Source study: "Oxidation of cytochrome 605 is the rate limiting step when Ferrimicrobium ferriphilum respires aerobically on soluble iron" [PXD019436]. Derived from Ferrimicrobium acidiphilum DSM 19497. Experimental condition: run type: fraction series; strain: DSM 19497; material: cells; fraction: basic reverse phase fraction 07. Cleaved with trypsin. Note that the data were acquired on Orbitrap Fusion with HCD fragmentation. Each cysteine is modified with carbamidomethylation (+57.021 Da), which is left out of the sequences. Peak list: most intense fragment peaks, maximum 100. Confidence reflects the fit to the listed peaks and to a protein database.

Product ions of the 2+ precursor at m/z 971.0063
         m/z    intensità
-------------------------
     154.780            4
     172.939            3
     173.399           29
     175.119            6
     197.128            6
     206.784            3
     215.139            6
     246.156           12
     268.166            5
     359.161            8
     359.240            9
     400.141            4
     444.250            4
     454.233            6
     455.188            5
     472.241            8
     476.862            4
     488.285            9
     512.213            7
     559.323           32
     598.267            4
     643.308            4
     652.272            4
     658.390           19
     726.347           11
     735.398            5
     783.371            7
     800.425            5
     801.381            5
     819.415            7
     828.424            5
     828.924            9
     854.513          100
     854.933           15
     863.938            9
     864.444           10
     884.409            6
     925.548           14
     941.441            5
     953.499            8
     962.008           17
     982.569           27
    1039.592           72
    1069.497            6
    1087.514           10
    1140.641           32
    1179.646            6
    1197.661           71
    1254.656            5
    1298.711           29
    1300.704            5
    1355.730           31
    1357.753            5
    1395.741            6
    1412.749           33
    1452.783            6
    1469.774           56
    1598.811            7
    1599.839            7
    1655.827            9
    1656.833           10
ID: ITAGEGGGTGTGGAPVVAEIAR
ID confidence: 99%
PTMs: none | Formula: C81H137N25O30 | Calculated mass: 1939.9963 Da | Precursor mass error: +0.9 ppm | Share of listed intensity explained: 86% | Bond coverage: 19 of 21 | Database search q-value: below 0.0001 | Protein: Cell division protein FtsZ (ftsZ, A0A0D8FTN2) | Residues: 98-119 | Species: Ferrimicrobium acidiphilum | Measured neutral mass: 1939.998 Da | Specificity: one end was not made by the enzyme | Stretches of unproven order: I1-T2, P15-V16
Matched peaks:
175.119,y1
197.128,b2-H2O
215.139,b2
246.156,y2
268.166,b3-H2O
359.240,y3
454.233,b5-H2O
472.241,b5
488.285,y4
559.323,y5
643.308,b8
658.390,y6
726.347,b9-H2O
735.398,y17 2+
783.371,b10-H2O
801.381,b10
819.415,y19-H2O 2+
828.424,y19 2+
828.924,y19 2+ isotope
854.513,y8
854.933,y20-H2O 2+
863.938,y20 2+
864.444,y20 2+ isotope
884.409,b11-H2O
925.548,y9
941.441,b12-H2O
962.008,prec-H2O 2+
982.569,y10
1039.592,y11
1069.497,b14-H2O
1087.514,b14
1140.641,y12
1179.646,y13-H2O
1197.661,y13
1298.711,y14
1355.730,y15
1395.741,y16-NH3
1412.749,y16
1469.774,y17
1598.811,y18
1655.827,y19
1656.833,y19 isotope